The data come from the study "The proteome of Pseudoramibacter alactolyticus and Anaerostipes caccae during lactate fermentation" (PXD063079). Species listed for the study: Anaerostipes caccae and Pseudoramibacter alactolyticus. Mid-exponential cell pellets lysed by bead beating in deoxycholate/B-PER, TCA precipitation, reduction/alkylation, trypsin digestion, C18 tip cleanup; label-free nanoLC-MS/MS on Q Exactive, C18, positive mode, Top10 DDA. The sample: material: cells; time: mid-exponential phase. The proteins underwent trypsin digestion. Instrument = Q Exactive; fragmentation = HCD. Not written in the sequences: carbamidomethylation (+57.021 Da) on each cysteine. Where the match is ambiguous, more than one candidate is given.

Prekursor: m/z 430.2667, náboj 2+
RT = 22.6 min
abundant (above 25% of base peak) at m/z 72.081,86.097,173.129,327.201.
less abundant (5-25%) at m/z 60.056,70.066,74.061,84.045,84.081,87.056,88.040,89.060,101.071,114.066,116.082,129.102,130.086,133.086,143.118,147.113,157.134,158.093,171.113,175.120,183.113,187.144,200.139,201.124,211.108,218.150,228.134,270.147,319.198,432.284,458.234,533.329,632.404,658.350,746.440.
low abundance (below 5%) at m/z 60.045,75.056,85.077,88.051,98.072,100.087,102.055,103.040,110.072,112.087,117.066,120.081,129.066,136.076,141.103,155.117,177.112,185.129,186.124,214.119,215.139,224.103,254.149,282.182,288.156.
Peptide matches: {"LNVTLTAK": "confident, 99%"}
Modified residues: none
Molecular formula: C38H70N10O12
Calculated mass: 858.5175 Da
Mass error: +1.6 ppm
Share of listed intensity explained: 55%
Bond coverage: 7 of 7
Organism: Anaerostipes caccae
Fragment matches: 86.097 immonium L/I | 327.201 b3 | 72.081 immonium V | 228.134 b2 | 129.102 y1-18 | 187.144 int TL-28 | 84.081 immonium K-17 | 533.329 y5 | 201.124 y2-17 | 147.113 y1 | 87.056 immonium N | 74.061 immonium T | 319.198 y3 | 432.284 y4 | 211.108 b2-17 | 746.440 y7 | 218.150 y2 | 130.086 y1-17 | 200.139 a2 | 215.139 int TL | 186.124 int NV-28 | 214.119 int NV